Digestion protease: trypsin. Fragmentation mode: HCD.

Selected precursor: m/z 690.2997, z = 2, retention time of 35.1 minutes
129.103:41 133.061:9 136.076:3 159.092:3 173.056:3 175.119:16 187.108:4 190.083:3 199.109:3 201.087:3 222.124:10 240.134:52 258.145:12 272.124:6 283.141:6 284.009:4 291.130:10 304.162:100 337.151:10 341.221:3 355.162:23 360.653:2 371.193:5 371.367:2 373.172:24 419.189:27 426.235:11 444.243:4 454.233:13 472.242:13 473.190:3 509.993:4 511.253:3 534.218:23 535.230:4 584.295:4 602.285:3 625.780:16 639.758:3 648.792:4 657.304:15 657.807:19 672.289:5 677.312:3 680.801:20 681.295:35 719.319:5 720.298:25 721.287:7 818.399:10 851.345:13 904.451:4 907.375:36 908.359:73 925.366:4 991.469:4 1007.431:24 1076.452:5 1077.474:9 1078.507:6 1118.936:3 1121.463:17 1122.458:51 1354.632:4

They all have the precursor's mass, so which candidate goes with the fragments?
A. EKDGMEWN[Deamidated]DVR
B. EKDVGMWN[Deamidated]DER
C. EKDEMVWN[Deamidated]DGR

Best fit: B
Per candidate, the matched b and y ions number 6 for A, 15 for B and 6 for C.

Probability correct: 99%
Peak annotations:
304.162	y2
908.359	y7
240.134	b2-H2O
1122.458	y9
681.295	p-H2O++
419.189	y3
720.298	y5
1007.431	y8
373.172	b3
534.218	y4
355.162	b3-H2O
175.119	y1
625.780	y10++
851.345	y6
472.242	b4
454.233	b4-H2O
258.145	b2
272.124	internal-DVG
1076.452	b9
511.253	b5-H2O
159.092	Imm-W
360.653	y5++